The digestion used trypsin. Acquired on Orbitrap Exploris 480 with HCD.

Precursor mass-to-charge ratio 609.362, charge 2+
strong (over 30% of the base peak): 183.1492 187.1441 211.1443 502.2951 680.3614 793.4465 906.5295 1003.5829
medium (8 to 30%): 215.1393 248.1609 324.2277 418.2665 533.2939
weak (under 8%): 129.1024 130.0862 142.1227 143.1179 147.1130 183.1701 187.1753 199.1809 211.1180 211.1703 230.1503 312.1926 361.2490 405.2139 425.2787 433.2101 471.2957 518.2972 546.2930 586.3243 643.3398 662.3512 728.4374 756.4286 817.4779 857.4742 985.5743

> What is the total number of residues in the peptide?
Number of residues: 11.

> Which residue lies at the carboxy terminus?
It is lysine (K).

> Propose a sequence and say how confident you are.
TLPLIFDGITK
Match confidence: 99%

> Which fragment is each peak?
y_1-H2O	129.1024
y_1-NH3	130.0862
y_1	147.1130
int(LP-CO)	183.1492
a_2	187.1441
int(LP)	211.1443
b_2	215.1393
y_2-H2O	230.1503
y_2	248.1609
b_3	312.1926
int(LPL)	324.2277
y_3	361.2490
y_4	418.2665
b_4	425.2787
int(IFDG)	433.2101
int(PLIF)	471.2957
y_9^2+	502.2951
y_5	533.2939
int(PLIFD)	586.3243
y_6-H2O	662.3512
y_6	680.3614
y_7	793.4465
b_8	857.4742
y_8	906.5295
y_9-H2O	985.5743
y_9	1003.5829

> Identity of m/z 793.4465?
You are looking at y_7 at m/z 793.4465, which corresponds to the last 7 residues (IFDGITK), charge 1+.

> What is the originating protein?
UDP-glucuronosyltransferase (RvY_16663-1, A0A1D1VZB5, Ramazzottius varieornatus), residues 87 to 97.

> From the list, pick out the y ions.
y1, y2, y3, y4, y5, y6, y7, y8 and y9.